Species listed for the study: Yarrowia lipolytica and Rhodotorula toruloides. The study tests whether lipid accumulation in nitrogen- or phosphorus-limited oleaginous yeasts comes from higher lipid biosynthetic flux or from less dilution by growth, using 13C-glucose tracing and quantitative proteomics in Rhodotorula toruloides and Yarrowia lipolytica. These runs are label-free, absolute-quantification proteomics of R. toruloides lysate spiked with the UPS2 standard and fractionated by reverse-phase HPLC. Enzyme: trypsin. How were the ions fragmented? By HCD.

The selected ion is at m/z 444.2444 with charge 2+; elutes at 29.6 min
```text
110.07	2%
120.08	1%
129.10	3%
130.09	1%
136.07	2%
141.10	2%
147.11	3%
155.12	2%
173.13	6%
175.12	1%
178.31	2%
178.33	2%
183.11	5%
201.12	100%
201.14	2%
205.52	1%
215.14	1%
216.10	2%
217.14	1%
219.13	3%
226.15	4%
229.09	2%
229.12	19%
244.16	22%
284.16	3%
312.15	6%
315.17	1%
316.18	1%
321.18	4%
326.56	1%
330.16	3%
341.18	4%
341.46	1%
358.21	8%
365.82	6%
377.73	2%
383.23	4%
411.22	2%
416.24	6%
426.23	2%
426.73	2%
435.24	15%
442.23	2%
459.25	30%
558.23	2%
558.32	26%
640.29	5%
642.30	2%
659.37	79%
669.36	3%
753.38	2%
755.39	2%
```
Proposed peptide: DLTVTNPK [99%]
Calculated mass: 886.4760 Da
Precursor error: -2.0 ppm
Intensity explained: 81%
Bonds covered: 6 of 7
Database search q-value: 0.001
Neutral mass: 886.474 Da
Assignments:
201.12,a2
659.37,y6
459.25,y4
558.32,y5
244.16,y2
229.12,b2
435.24,p-H2O^2
358.21,y3
312.15,b3-H2O
226.15,y2-H2O
321.18,y6-H2O^2
341.18,y3-NH3
330.16,b3
147.11,y1
129.10,y1-H2O
411.22,b4-H2O
377.73,y7-H2O^2
442.23,y4-NH3
216.10,internal TN
130.09,y1-NH3
215.14,internal LT